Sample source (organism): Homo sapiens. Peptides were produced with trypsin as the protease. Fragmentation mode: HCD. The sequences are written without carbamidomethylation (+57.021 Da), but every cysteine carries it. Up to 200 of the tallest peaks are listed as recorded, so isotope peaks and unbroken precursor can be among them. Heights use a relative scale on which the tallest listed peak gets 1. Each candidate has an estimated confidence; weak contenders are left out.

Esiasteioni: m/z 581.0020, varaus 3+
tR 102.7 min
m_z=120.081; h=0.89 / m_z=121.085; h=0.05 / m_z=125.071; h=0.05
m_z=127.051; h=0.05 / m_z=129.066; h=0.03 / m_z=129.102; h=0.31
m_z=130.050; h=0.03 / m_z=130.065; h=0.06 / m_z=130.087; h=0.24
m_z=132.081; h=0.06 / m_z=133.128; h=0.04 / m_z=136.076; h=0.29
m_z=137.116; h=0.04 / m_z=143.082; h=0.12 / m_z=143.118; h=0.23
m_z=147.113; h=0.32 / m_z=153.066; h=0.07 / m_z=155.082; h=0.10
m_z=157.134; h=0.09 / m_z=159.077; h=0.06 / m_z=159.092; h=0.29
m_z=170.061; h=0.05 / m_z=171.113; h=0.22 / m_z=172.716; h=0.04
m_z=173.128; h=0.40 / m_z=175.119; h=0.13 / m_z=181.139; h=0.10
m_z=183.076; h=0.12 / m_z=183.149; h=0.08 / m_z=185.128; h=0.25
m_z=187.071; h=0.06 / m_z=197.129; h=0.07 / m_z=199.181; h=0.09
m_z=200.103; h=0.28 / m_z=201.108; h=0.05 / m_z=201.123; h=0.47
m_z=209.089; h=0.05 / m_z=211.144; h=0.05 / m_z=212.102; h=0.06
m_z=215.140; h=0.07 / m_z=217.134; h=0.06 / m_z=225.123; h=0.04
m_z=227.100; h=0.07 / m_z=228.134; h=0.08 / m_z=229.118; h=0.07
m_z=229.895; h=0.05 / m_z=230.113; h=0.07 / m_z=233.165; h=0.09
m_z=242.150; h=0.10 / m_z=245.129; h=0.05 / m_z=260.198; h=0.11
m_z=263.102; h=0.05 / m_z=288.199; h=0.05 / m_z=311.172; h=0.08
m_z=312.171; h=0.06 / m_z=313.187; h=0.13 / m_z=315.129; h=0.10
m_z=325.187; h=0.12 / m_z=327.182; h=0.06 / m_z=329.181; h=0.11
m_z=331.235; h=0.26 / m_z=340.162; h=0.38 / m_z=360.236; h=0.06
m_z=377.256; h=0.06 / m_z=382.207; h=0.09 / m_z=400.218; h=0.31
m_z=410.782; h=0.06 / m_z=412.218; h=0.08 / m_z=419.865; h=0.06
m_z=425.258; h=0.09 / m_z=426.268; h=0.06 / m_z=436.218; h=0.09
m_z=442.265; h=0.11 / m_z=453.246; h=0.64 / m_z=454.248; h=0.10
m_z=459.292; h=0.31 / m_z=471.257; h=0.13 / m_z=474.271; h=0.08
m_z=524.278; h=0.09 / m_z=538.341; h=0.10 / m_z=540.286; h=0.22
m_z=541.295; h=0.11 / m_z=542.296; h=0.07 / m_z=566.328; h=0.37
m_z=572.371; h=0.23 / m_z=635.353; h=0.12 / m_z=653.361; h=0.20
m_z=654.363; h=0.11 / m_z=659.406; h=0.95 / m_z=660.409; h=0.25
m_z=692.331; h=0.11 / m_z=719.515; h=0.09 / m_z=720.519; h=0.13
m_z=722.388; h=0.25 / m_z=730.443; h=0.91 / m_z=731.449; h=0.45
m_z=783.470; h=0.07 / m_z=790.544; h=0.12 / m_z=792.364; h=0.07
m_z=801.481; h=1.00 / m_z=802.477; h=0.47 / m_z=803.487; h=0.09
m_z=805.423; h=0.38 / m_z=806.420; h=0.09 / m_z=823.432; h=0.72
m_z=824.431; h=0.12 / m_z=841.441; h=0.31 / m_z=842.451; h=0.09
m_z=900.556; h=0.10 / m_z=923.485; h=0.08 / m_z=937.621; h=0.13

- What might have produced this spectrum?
  LPGGQLSSTVAASLQALK (confident)

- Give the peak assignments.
  147.113: y(1) +K, 260.198: y(2) +L, 331.235: y(3) +A, 459.292: y(4) +Q, 572.371: y(5) +L, 659.406: y(6) +S, 730.443: y(7) +A, 801.481: y(8) +A, 900.556: y(9) +V, 211.144: b(2) +LP, 325.187: b(4) +GG, 453.246: b(5) +Q, 566.328: b(6) +L, 653.361: b(7) +S, 841.441: b(9) +ST, 129.102: y(1)-H2O, 130.087: y(1)-NH3, 442.265: y(4)-NH3, 783.470: y(8)-H2O, 436.218: b(5)-NH3, 635.353: b(7)-H2O, 722.388: b(8)-H2O, 823.432: b(9)-H2O, 923.485: b(10)-NH3, 183.149: a(2), 143.082: internal AA, 143.118: internal VA-CO, 155.082: internal PG, 157.134: internal AL-CO, 159.077: internal AS, 171.113: internal VA, 173.128: internal LS-CO, 185.128: internal AL, 200.103: internal QA, 201.123: internal LS, 212.102: internal PGG, 230.113: internal AAS, 242.150: internal QL, 311.172: internal QLS-H2O, 313.187: internal LQA, 329.181: internal QLS, 340.162: internal PGGQ, 400.218: internal ASLQ, 426.268: internal LQAL, 201.108: internal QA isotope, 454.248: b(5) isotope, 654.363: b(7) isotope, 660.409: y(6) isotope, 731.449: y(7) isotope, 824.431: b(9)-H2O isotope, 842.451: b(9) isotope

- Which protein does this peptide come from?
  HEAT repeat-containing protein 5A (HEATR5A, Q86XA9), residues 1764 to 1781.